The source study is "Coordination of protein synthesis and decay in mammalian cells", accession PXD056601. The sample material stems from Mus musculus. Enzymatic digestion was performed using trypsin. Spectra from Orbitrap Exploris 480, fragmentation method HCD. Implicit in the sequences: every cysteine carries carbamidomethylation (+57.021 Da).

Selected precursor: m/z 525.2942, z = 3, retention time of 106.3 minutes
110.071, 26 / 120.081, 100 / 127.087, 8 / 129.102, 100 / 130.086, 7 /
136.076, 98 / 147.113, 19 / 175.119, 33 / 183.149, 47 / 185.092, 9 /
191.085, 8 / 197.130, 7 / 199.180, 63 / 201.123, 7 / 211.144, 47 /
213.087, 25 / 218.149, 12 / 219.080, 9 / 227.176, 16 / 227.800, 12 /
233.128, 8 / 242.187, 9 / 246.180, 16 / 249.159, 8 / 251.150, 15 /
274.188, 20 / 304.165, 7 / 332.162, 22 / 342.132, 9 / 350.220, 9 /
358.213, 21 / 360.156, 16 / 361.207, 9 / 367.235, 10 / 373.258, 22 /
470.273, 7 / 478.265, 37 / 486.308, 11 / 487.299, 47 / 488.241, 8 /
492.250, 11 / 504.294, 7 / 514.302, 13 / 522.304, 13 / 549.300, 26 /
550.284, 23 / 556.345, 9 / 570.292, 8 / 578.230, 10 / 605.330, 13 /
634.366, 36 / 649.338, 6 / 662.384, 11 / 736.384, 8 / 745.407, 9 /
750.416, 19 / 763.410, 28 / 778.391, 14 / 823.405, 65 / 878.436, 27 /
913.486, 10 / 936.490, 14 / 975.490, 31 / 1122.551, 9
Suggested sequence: LKPLFPDEFNVVR
Match confidence: very strong, 99%
Modifications: none | Matched intensity: 33% | Backbone bonds with an ion: 10 of 12 | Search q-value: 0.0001 | Protein match: Tumor necrosis factor alpha-induced protein 2 (Tnfaip2, Q61333) | Taxon: Mus musculus | Measured neutral mass: 1572.861 Da | Residues whose order the peaks leave open: L1-K2, P3-L4
Ions assigned:
F immonium: 120.081
y4: 487.299
y5: 634.366
y1: 175.119
y8: 975.490
y6: 763.410
y7: 878.436
y3: 373.258
internal PLF: 358.213
y2: 274.188
internal FPD: 360.156
b4-NH3(2+): 218.149
internal KPLF: 486.308
internal PDE: 342.132
y6-H2O: 745.407
y9: 1122.551
b2: 242.187
internal PLFPD: 570.292
y4-NH3: 470.273